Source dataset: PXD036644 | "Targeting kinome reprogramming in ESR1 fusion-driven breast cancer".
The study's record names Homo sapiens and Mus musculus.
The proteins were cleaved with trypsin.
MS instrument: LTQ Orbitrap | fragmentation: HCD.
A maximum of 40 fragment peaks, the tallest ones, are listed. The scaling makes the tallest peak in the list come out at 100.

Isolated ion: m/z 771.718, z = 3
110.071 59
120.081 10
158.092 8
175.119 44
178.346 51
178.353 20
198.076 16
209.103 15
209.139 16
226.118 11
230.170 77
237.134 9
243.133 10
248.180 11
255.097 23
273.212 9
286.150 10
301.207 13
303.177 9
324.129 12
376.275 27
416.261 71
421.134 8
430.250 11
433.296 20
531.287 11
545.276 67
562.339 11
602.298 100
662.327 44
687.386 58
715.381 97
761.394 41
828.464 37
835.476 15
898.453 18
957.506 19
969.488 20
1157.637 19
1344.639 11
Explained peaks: 175.119 y1, 303.177 y2, 416.261 y3, 531.287 y4, 662.327 y5, 761.394 y6, 898.453 y7, 969.488 y8, 301.207 b1, 430.250 b2, 545.276 b3, 602.298 b4, 715.381 b5, 828.464 b6, 957.506 b7, 1344.639 b11, 158.092 y1-NH3, 286.150 y2-NH3, 273.212 a1, 687.386 a5, 209.103 int AH, 209.139 int HV-CO, 237.134 int HV, 243.133 int LE, 324.129 int DAH, 110.071 Imm-H, 230.170 cleaved tag
Putative peptide: (tmt)-AEDGILENGTDAHVMDLQR (prob. 99%)
PTMs: a TMT 6/10/11-plex tag on the N-terminus | Calculated mass: 2312.1270 Da | Matched intensity: 79% | Bond coverage: 15 of 18 | Neutral mass: 2312.132 Da | Order taken from the database: N8-D11